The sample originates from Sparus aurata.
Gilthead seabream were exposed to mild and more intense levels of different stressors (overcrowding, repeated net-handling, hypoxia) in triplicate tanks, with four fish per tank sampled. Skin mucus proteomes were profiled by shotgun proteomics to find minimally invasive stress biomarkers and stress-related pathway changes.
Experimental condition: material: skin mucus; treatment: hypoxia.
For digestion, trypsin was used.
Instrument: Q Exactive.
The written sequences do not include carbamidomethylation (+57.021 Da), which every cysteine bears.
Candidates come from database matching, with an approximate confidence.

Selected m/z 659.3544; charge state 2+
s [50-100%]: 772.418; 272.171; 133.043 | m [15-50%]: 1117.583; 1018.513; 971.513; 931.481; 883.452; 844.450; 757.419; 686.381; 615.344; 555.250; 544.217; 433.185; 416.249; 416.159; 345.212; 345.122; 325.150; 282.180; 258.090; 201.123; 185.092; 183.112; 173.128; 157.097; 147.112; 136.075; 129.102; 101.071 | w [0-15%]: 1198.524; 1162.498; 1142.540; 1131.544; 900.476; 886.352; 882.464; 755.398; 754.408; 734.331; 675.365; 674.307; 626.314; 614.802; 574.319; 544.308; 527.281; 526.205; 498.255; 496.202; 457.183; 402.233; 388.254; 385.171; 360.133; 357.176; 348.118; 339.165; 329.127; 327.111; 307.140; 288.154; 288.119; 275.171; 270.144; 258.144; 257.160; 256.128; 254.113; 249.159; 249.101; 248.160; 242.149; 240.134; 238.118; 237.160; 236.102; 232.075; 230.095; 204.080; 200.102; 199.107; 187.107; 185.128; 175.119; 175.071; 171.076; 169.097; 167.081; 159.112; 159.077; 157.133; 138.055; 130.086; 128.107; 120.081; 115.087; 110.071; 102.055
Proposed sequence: VTVSSSAAAQAPTK (secure)
Modified residues: none | Formula: C55H96N16O21 | Mass error: +0.5 ppm | Intensity explained: 33% | Bonds covered: 12 of 13 | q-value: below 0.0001 | Protein: Transcription initiation factor TFIID subunit 5 (TAF5, A0A671UDV0) | Protein positions: 127-140 | Neutral mass: 1316.694 Da | Residues whose order the peaks leave open: V1-T2
Identified fragments: 101.071 Q immonium, 129.102 y1-H2O, 130.086 y1-NH3, 147.112 y1, 173.128 a2, 183.112 b2-H2O, 201.123 b2, 248.160 y2, 270.144 int(APT), 282.180 b3-H2O, 288.154 int(TVS), 345.212 y3, 416.249 y4, 527.281 y5-NH3, 544.308 y5, 615.344 y6, 686.381 y7, 757.419 y8, 844.450 y9, 931.481 y10, 1018.513 y11, 1117.583 y12
Looks chimeric with: SPCAQPTGELQK [z=2] - 185.092 b2, 275.171 y2, 345.122 b3, 388.254 y3, 416.159 b4, 544.217 b5, 574.319 y5, 675.365 y6, 772.418 y7, 900.476 y8, 971.513 y9, 1131.544 y10